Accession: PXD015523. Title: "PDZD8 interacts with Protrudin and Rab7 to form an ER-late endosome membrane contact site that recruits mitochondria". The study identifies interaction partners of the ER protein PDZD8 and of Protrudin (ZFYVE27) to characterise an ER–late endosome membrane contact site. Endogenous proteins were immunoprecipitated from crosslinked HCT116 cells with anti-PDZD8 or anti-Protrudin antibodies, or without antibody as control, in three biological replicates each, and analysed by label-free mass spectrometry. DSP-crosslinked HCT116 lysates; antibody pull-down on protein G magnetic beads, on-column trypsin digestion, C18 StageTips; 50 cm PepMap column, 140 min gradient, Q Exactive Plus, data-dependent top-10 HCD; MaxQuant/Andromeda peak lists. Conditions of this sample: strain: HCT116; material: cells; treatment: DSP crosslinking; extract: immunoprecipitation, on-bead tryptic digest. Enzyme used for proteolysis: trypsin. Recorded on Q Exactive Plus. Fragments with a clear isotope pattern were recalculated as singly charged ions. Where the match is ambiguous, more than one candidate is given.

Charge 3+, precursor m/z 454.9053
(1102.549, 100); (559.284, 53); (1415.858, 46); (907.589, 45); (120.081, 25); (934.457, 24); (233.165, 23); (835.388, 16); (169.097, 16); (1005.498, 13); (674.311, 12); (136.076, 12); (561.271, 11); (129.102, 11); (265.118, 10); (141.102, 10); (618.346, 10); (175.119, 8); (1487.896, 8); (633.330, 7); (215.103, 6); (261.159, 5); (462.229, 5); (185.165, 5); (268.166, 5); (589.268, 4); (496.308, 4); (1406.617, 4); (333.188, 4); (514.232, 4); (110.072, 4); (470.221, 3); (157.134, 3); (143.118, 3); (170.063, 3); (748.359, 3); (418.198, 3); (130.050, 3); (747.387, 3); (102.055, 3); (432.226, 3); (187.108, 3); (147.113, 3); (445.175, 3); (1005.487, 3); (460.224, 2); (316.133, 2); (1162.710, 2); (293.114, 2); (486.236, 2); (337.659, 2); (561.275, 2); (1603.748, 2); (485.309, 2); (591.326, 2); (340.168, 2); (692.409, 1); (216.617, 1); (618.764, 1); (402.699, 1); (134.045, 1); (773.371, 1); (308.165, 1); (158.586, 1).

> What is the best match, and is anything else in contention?
FLPAVSDENSKR
Est. probability: 99%
Other possibilities: none

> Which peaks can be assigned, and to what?
102.055 = Imm-E; 120.081 = Imm-F; 175.119 = y1; 233.165 = a2; 261.159 = b2; 268.166 = internal PAV; 308.165 = y5-H2O++; 418.198 = y7++; 470.221 = internal PAVSD; 633.330 = y5; 748.359 = y6; 835.388 = y7; 934.457 = y8; 1005.498 = y9; 1102.549 = y10

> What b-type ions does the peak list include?
b2.

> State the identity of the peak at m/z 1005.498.
At m/z 1005.498 the ion is y9, which denotes the last 9 residues (AVSDENSKR), charge 1+.

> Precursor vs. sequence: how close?
The expected m/z is 454.9053, making the error +0.1 ppm.

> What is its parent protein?
28S rRNA (cytosine(4447)-C(5))-methyltransferase (NOP2, P46087), residues 31 to 42.